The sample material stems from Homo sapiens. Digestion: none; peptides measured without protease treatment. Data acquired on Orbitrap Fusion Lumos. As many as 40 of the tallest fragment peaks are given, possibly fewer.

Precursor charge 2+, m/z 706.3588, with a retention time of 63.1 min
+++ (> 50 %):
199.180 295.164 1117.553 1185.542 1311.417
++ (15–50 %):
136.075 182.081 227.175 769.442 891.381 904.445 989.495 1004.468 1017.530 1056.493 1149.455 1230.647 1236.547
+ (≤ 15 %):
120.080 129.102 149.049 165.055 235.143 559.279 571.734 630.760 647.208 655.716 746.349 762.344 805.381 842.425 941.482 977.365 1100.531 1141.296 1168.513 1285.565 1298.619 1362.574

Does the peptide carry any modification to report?
No.

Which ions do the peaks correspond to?
182.081 [y1 +Y]; 295.164 [y2 +L]; 941.482 [y8]; 1056.493 [y9 +D]; 1185.542 [y10 +E]; 1298.619 [y11 +L]; 227.175 [b2 +IL]; 842.425 [b8]; 989.495 [b9 +F]; 1117.553 [b10 +Q]; 559.279 [b10²⁺]; 1230.647 [b11 +L]; 1168.513 [y10-NH3]; 1100.531 [b10-NH3]; 199.180 [a2]; 120.080 [Imm-F]; 136.075 [Imm-Y]

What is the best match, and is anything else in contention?
ILEDDKGAFQLY
ID confidence: 99%

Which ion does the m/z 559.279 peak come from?
m/z 559.279 is assigned as b10²⁺, that is, the first 10 residues (ILEDDKGAFQ), charge 2+.

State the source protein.
F-box only protein 5 (FBXO5, Q9UKT4), residues 284 to 295.